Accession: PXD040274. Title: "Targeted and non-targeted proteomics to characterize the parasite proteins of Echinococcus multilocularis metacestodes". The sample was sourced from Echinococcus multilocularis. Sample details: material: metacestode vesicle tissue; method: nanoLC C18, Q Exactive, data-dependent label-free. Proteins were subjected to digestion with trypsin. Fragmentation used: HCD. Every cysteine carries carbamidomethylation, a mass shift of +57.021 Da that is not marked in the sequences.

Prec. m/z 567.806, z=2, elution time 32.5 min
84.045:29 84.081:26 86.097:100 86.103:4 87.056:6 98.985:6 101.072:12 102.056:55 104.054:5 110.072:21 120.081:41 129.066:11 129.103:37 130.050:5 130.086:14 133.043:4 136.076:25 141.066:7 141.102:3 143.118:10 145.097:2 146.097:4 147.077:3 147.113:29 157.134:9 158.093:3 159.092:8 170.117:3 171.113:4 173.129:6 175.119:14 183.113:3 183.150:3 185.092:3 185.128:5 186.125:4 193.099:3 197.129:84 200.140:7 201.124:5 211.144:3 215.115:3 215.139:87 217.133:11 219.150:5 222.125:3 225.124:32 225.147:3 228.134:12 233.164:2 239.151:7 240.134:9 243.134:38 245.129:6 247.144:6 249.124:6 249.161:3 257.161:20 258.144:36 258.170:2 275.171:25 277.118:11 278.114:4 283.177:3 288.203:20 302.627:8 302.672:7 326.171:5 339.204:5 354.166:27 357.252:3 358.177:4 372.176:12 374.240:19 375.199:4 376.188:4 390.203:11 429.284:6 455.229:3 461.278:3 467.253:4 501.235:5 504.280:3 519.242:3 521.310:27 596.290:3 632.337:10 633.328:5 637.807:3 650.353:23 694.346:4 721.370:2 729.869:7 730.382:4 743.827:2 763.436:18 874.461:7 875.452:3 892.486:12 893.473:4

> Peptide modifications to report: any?
No, none to report.

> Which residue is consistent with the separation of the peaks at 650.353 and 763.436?
Difference 113.083, in line with leucine or isoleucine (L/I) (residue mass 113.084).

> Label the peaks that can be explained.
147.113,y1 +K
275.171,y2 +Q
374.240,y3 +V
521.310,y4 +F
650.353,y5 +E
763.436,y6 +L
892.486,y7 +E
243.134,b2 +EL
372.176,b3 +E
129.103,y1-H2O
130.086,y1-NH3
257.161,y2-H2O
258.144,y2-NH3
504.280,y4-NH3
632.337,y5-H2O
633.328,y5-NH3
874.461,y7-H2O
875.452,y7-NH3
225.124,b2-H2O
354.166,b3-H2O
467.253,b4-H2O
596.290,b5-H2O
102.056,a1
215.139,a2
200.140,int(VQ-CO)
219.150,int(FV-CO)
228.134,int(VQ)
247.144,int(FV)
249.124,int(EF-CO)
277.118,int(EF)
358.177,int(EFV-H2O)
376.188,int(EFV)
390.203,int(LEF)
519.242,int(ELEF)
84.045,immonium E-H2O
84.081,immonium K-NH3
86.097,immonium L/I
101.072,immonium Q
120.081,immonium F

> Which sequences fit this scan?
{"ELELEFVQK": "confident"}

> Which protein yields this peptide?
Major vault protein (EmuJ_000142500, M5A7J4), residues 764 to 772 (shared; other genes: 1).

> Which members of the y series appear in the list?
y1, y2, y3, y4, y5, y6 and y7.